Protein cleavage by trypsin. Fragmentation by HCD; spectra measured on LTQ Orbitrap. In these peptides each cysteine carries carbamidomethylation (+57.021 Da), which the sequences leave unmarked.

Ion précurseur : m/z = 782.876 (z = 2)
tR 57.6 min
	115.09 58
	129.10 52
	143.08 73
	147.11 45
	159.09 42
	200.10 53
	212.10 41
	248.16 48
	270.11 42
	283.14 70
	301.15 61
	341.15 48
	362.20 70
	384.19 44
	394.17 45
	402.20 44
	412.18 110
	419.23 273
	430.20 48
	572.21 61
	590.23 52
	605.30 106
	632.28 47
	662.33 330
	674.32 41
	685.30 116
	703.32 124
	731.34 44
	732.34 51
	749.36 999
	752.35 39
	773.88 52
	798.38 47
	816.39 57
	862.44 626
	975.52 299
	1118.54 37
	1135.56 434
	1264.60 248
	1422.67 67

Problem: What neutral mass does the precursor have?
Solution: 1563.737 Da, obtained as 2 × (m/z − 1.00728).

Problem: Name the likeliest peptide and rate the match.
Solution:
* AAGTECLISGWGNTK | 99%

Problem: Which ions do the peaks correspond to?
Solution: 147.11: y(1) +K | 248.16: y(2) +T | 362.20: y(3) +N | 419.23: y(4) +G | 605.30: y(5) +W | 662.33: y(6) +G | 749.36: y(7) +S | 862.44: y(8) +I | 975.52: y(9) +L | 1135.56: y(10) +C | 1264.60: y(11) +E | 1422.67: y(13) +GT | 143.08: b(2) +AA | 200.10: b(3) +G | 301.15: b(4) +T | 430.20: b(5) +E | 590.23: b(6) +C | 816.39: b(8) +LI | 129.10: y(1)-H2O | 402.20: y(4)-NH3 | 731.34: y(7)-H2O | 674.32: y(12)-H2O++ | 703.32: y(13)-NH3++ | 283.14: b(4)-H2O | 412.18: b(5)-H2O | 572.21: b(6)-H2O | 685.30: b(7)-H2O | 798.38: b(8)-H2O | 115.09: a(2) | 159.09: immonium W

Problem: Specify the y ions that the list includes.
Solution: y1, y2, y3, y4, y5, y6, y7, y8, y9, y10, y11 and y13.